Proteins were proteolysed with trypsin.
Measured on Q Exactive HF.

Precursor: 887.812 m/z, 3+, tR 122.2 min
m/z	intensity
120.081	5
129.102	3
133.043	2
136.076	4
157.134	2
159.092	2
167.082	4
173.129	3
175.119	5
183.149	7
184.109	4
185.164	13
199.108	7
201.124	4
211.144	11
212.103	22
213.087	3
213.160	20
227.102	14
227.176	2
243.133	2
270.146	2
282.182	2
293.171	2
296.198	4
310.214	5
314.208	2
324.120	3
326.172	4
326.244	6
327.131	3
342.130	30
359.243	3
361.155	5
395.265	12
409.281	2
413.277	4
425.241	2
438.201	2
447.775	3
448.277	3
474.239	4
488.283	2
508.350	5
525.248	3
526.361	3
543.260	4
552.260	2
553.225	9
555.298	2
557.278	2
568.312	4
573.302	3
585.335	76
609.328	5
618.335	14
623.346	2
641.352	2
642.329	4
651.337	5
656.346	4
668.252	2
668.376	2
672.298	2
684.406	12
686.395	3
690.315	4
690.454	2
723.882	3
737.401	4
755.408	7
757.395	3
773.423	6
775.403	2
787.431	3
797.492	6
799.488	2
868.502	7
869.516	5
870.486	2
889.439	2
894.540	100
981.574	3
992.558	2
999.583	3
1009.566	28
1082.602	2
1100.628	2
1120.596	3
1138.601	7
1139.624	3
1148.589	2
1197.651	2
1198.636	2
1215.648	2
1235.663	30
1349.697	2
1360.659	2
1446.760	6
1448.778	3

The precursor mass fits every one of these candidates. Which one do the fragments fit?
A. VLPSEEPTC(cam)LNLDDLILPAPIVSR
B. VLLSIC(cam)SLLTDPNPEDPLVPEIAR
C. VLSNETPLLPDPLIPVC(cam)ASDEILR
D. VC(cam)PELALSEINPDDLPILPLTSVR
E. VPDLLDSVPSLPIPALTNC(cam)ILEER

Option B, VLLSIC(cam)SLLTDPNPEDPLVPEIAR. The b and y ions that match come to 3 for A, 24 for B, 3 for C, 1 for D and 2 for E.

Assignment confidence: 99%
Marked peaks:
* 133.043 = immonium C(cam)
* 173.129 = int(LS-CO)
* 175.119 = y(1)
* 183.149 = int(PL-CO)
* 184.109 = int(PN-CO)
* 185.164 = a(2)
* 199.108 = int(PE-CO)
* 201.124 = int(LS)
* 211.144 = int(PL)
* 212.103 = int(PN)
* 213.087 = int(DP)
* 213.160 = b(2)
* 227.102 = int(PE)
* 227.176 = int(LL)
* 243.133 = int(EI)
* 293.171 = y(5)(2+)
* 296.198 = int(LLS-H2O)
* 310.214 = int(PLV)
* 314.208 = int(LLS)
* 324.120 = int(PED-H2O)
* 326.172 = int(DPL)
* 326.244 = b(3)
* 327.131 = int(DPN)
* 342.130 = int(PED)
* 359.243 = y(3)
* 361.155 = int(SIC(cam))
* 395.265 = b(4)-H2O
* 413.277 = b(4)
* 425.241 = int(DPLV)
* 438.201 = int(PNPE)
* 447.775 = y(8)(2+)
* 448.277 = y(8)(2+) M+1
* 474.239 = int(LSIC(cam))
* 488.283 = y(4)
* 508.350 = b(5)-H2O
* 526.361 = b(5)
* 553.225 = int(PNPED)
* 568.312 = y(5)-NH3
* 585.335 = y(5)
* 609.328 = y(11)-H2O(2+)
* 618.335 = y(11)(2+)
* 651.337 = int(PEDPLV)
* 668.376 = b(6)-H2O
* 684.406 = y(6)
* 686.395 = b(6)
* 723.882 = y(13)(2+)
* 755.408 = b(7)-H2O
* 773.423 = b(7)
* 797.492 = y(7)
* 868.502 = b(8)-H2O
* 894.540 = y(8)
* 981.574 = b(9)-H2O
* 999.583 = b(9)
* 1009.566 = y(9)
* 1100.628 = b(10)
* 1120.596 = y(10)-H2O
* 1138.601 = y(10)
* 1197.651 = b(11)-H2O
* 1235.663 = y(11)
* 1349.697 = y(12)
* 1446.760 = y(13)